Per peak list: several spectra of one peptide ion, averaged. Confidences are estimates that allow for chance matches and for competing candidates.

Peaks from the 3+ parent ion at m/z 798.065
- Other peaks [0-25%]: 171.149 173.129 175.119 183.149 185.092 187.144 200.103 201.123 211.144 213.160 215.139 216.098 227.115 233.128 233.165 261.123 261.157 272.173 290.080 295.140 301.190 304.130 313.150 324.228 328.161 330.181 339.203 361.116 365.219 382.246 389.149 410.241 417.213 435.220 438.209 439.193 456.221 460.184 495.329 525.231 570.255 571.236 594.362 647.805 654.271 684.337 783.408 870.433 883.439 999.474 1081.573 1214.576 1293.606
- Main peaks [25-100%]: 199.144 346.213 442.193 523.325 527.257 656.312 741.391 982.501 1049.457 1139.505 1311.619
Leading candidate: AGAPLLAC(cam)EVVPSQEETLAQTAH - 99%
Modifications: carbamidomethylation on C8
Chemical formula: C102H166N28O36S
Theoretical neutral mass: 2391.1740 Da
Backbone bonds with an ion: 15 of 22
Source protein: NMN amidohydrolase-like protein YfaY (yfaY, P77808)
Residues: 288-310
Taxon: Escherichia coli
Ions assigned: 200.103: b3, 227.115: y2, 295.140: internal PSQ-H2O, 313.150: internal PSQ, 324.228: internal PLL, 328.161: y3, 339.203: internal GAPL, 361.116: internal AC(cam)E, 382.246: a5, 389.149: internal C(cam)EV, 410.241: b5, 438.209: y4-H2O, 439.193: y4-NH3, 442.193: internal PSQE, 456.221: y4, 460.184: internal AC(cam)EV, 495.329: a6, 523.325: b6, 527.257: y5, 571.236: internal PSQEE, 594.362: b7, 647.805: y12-NH3^2, 656.312: y12^2, 684.337: internal PLLAC(cam)E, 741.391: y7, 870.433: y8, 883.439: b9, 982.501: b10, 999.474: y9, 1081.573: b11, 1214.576: y11, 1293.606: y12-H2O, 1311.619: y12

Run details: The sample was taken from Escherichia coli. MS2 fragmentation method: HCD.